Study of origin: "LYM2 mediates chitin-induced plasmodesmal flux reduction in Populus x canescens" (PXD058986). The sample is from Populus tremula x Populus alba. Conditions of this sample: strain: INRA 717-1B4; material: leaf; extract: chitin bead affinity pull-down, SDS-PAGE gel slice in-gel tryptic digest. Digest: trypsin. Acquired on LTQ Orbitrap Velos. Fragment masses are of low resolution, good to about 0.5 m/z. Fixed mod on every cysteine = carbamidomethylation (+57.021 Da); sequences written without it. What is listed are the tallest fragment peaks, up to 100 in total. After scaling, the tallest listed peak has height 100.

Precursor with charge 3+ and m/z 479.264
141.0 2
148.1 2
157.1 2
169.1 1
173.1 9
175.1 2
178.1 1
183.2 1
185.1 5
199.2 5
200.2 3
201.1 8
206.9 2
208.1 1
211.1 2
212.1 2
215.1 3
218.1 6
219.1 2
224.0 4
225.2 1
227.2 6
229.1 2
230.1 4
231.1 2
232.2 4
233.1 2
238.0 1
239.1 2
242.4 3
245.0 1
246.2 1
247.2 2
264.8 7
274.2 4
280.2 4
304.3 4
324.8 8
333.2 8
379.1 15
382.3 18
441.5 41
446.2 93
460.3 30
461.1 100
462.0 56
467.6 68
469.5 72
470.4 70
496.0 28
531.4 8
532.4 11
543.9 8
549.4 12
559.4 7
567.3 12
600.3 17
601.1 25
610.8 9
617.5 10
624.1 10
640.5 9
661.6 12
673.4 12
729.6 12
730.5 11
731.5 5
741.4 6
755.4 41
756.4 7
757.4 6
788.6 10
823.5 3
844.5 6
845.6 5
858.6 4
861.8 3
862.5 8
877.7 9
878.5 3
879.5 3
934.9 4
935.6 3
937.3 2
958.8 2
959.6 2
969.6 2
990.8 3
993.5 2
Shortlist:
1. KYGLSVDNIIDAK | 0.99
Mods: none; Molecular formula: C64H106N16O21; Monoisotopic mass: 1434.7718 Da; Share of listed intensity explained: 25%; Order not shown by the fragments: K1-S5, A12-K13
Fragment matches: y4 (446.2) | b9^2 (496.0) | b11-18^2 (601.1) | b7^2 (382.3) | y6 (673.4) | b5 (549.4) | b5-17 (532.4) | y7 (788.6) | b6^2 (324.8) | b5-18 (531.4) | y2-17 (201.1) | y3 (333.2) | y5 (559.4) | y2 (218.1) | b2-18 (274.2)